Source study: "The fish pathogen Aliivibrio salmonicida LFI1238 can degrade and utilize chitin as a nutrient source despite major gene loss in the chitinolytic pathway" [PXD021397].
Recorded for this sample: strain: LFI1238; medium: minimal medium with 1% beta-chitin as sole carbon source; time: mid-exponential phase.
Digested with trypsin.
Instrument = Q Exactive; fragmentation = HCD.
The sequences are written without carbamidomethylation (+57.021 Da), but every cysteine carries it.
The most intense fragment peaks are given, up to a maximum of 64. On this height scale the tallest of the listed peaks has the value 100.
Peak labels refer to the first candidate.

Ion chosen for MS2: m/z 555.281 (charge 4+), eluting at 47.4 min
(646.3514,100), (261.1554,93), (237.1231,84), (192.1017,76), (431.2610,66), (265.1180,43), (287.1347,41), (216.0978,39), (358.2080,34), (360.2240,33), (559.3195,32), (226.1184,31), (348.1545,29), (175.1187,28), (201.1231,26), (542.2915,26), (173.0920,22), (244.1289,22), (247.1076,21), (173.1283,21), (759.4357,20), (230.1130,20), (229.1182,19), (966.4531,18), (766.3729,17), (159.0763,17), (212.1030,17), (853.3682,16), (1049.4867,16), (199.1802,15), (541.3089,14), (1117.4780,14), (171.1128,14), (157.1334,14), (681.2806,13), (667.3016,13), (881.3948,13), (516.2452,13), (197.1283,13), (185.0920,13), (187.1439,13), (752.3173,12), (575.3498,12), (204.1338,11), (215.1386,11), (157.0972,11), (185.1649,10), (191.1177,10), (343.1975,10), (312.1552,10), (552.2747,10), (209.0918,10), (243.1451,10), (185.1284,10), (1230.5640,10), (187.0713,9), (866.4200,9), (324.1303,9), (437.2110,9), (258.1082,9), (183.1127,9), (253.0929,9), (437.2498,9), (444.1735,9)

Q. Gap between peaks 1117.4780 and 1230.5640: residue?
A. The spacing comes out at 113.0860. That corresponds to leucine or isoleucine (L/I), residue mass 113.0841.

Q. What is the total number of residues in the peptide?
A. 20 residues.

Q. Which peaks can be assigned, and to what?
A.
261.16	y2
360.22	y3
431.26	y4
559.32	y5
646.35	y6
759.44	y7
437.25	y12+++
265.12	b2
1117.48	b10
1230.56	b11
243.15	y2-H2O
244.13	y2-NH3
343.20	y3-NH3
542.29	y5-NH3
247.11	b2-H2O
348.15	b3-H2O
237.12	a2
157.13	int. AI-CO
171.11	int. AV
173.09	int. TA
173.13	int. IS-CO
183.11	int. IS-H2O
185.13	int. AI
187.14	int. IT-CO
197.13	int. IT-H2O
201.12	int. IS
212.10	int. TQ-H2O
215.14	int. IT
216.10	int. SQ
229.12	int. DI
230.11	int. TQ
253.09	int. DH
287.13	int. SQA
324.13	int. DHA
437.21	int. IDHA

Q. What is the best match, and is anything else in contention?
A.
#1 YTTAEDIDHAITQISQAVNK, probability 0.99

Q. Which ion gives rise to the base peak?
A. It is y6 at m/z 646.3514: the last 6 residues (SQAVNK), charge 1+.